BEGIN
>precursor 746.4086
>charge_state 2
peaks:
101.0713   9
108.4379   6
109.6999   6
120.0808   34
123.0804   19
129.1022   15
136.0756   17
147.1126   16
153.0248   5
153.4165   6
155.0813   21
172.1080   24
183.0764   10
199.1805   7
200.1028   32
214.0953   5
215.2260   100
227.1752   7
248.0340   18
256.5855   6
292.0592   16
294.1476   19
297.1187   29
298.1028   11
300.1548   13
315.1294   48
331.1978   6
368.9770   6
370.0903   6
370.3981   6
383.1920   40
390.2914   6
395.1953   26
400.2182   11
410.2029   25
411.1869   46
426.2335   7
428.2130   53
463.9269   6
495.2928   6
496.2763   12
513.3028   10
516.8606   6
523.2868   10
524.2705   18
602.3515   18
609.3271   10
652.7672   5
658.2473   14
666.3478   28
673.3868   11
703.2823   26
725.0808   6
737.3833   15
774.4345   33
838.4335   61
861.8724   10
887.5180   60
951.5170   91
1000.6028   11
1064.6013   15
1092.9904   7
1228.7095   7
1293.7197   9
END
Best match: QADLIITAGTITM[+15.9949]K - very strong
Mods: oxidation on M13
Mass error: +0.8 ppm
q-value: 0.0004
Species: Synechocystis sp.
Observed mass: 1490.803 Da
Order taken from the database: Q1-A2, T10-I11
Explained peaks:
951.5170	y9
838.4335	y8
887.5180	y9-CH4SO
428.2130	b4
315.1294	b3
411.1869	b4-NH3
774.4345	y8-CH4SO
200.1028	b2
297.1187	b3-H2O
666.3478	y6
395.1953	y3
410.2029	b4-H2O
172.1080	a2
294.1476	y2
602.3515	y6-CH4SO
524.2705	b5-NH3
147.1126	y1
129.1022	y1-H2O
737.3833	y7
1064.6013	y10
300.1548	internal ADL
1000.6028	y10-CH4SO
400.2182	a4
673.3868	y7-CH4SO
298.1028	b3-NH3
609.3271	y5
183.0764	b2-NH3
523.2868	b5-H2O
101.0713	a1
199.1805	internal LI-CO
1228.7095	y12-CH4SO
227.1752	internal LI
331.1978	y3-CH4SO

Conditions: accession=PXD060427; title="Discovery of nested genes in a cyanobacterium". Origin (species): Synechocystis sp. PCC 6803. Conditions of this sample: strain: PCC 6803 wild type; material: cells; genotype: wild type carrying rhamnose-inducible FLAG-tagged protein plasmid; medium: CD medium, high-density cultivation; time: 24 h after rhamnose induction; extract: anti-FLAG co-immunoprecipitation eluate. Protein digestion was performed with trypsin. The instrument used was Q Exactive HF. Processing: isotope clusters collapsed and converted to charge 1; other peaks left as measured.